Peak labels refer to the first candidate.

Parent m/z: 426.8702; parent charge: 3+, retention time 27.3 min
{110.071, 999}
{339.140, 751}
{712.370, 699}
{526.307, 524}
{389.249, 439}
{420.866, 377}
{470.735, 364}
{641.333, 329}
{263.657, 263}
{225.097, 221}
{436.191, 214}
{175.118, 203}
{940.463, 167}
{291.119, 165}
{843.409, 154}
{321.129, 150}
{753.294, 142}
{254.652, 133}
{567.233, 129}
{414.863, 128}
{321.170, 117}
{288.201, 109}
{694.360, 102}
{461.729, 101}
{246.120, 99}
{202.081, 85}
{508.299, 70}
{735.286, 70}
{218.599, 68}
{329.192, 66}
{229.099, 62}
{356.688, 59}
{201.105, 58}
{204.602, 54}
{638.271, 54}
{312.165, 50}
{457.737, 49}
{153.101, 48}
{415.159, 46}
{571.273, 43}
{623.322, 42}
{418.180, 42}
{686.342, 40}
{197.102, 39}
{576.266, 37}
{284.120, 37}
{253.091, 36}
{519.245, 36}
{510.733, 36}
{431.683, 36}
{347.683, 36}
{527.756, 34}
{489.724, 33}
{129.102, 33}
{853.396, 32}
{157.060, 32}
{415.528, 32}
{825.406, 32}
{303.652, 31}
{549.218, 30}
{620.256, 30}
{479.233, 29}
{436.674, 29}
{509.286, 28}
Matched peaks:
110.071 immonium H
175.118 y1
197.102 a2
201.105 internal-PM-CO
202.081 internal-SN
218.599 b4++
225.097 b2
229.099 internal-PM
253.091 internal-DH
254.652 y4-H2O++
263.657 y4++
284.120 b5++
288.201 y2
312.165 y5-H2O++
321.129 b3-H2O
321.170 y5++
339.140 b3
347.683 y6-H2O++
356.688 y6++
389.249 y3
418.180 b4-H2O
420.866 prec-H2O+++
436.191 b4
436.674 b8-H2O++
461.729 y8-H2O++
470.735 y8++
508.299 y4-H2O
509.286 y4-NH3
519.245 y9-NH3++
526.307 y4
527.756 y9++
549.218 b5-H2O
567.233 b5
571.273 y10++
620.256 b6-H2O
623.322 y5-H2O
638.271 b6
641.333 y5
694.360 y6-H2O
712.370 y6
735.286 b7-H2O
753.294 b7
825.406 y7-H2O
843.409 y7
940.463 y8
Proposed peptide: HSNPMADHTLR
Certainty: 99%
PTMs: none; Elemental formula: C52H83N19O17S; Theoretical neutral mass: 1277.5935 Da; Precursor error: -3.7 ppm; Intensity explained: 88%; Bond coverage: 10 of 10; Organism: Homo sapiens

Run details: The sample derives from Homo sapiens. The technique used to fragment the peptides was HCD.